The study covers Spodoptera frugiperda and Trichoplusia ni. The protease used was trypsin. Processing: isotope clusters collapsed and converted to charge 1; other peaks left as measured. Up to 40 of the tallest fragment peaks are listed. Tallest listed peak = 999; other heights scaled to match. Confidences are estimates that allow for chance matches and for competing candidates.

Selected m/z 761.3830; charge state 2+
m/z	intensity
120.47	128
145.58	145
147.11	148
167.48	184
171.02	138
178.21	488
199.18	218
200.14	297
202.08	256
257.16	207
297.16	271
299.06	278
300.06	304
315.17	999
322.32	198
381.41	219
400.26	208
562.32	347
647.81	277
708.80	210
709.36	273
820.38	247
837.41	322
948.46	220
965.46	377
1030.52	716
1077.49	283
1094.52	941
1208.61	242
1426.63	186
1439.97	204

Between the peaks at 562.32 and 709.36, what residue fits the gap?
They sit 147.04 apart, and that matches methionine (M) with oxidation (residue mass 147.04).

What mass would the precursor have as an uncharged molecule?
From (m/z − 1.00728) × 2 we get 1520.751 Da.

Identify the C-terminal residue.
It is lysine (K).

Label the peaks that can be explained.
y1+ 147.11
y5+ 562.32
y6+ 709.36
y7+ 837.41
y9+ 1094.52
b3+ 315.17
y2-H2O+ 257.16
y8-NH3+ 948.46
y9-CH4SO+ 1030.52
y9-NH3+ 1077.49
b3-H2O+ 297.16
SN internal 202.08

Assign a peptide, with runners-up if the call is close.
ISNLEQQM[+15.9949]SSLQK
Certainty: 0.99
Alternative assignments: none close

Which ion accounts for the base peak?
m/z 315.17 is assigned as b3+, that is, the first 3 residues (ISN), charge 1+.